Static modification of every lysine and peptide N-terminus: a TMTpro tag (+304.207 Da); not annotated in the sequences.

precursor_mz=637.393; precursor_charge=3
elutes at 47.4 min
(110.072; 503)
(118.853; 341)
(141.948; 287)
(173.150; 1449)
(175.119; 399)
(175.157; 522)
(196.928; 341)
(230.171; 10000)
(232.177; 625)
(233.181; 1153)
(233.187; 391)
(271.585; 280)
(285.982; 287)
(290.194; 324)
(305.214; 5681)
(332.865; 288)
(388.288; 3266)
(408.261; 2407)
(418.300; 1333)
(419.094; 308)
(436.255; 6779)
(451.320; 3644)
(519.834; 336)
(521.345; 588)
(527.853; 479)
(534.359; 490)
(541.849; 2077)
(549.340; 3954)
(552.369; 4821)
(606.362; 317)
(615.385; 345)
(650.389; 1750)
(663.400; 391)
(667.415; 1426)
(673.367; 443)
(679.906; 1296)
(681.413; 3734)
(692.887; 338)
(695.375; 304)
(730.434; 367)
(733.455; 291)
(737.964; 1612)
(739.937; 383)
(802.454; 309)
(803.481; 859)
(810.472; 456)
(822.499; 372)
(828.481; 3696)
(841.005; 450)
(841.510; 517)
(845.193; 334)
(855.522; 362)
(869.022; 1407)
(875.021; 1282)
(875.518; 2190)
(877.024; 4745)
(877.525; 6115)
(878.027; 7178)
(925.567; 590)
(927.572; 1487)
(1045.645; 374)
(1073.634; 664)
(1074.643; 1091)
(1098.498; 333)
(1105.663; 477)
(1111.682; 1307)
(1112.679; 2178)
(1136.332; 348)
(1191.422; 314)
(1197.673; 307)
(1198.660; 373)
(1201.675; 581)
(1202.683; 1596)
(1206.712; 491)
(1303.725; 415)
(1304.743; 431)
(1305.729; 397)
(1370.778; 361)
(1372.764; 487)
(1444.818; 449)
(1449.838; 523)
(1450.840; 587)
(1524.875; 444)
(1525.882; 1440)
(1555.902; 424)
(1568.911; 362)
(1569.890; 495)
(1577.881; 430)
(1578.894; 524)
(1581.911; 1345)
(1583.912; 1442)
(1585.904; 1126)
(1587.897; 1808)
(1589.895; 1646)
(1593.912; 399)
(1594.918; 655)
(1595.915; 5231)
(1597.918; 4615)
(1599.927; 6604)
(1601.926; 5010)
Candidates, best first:
* MLTKFETK	99%
PTMs: only the fixed ones
Molecular formula: C69[13C]21H151N13[15N]6O22S
Theoretical neutral mass: 1909.1528 Da
Intensity explained: 30%
Source protein: Coatomer subunit alpha (Copa, Q8CIE6)
Location: 1-8
Neutral mass: 1909.157 Da
Order not fixed by the main ion series: none
Marked peaks:
305.21 → cleaved tag
408.26 → a1+
436.26 → b1+
451.32 → y1+
521.35 → a2+
534.36 → y2-H2O+
541.85 → b4++
549.34 → b2+
552.37 → y2+
615.39 → b5++
650.39 → b3+
663.40 → y3-H2O+
679.91 → b6++
681.41 → y3+
730.43 → b7++
737.96 → y7++
810.47 → y4-H2O+
828.48 → y4+

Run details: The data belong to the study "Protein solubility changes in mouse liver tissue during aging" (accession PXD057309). The sample was obtained from Mus musculus. Experimental condition: run type: fraction series; material: liver; fraction: 15. Digestion of the proteins employed trypsin. The spectra come from Orbitrap Exploris 480, and fragmentation was by HCD.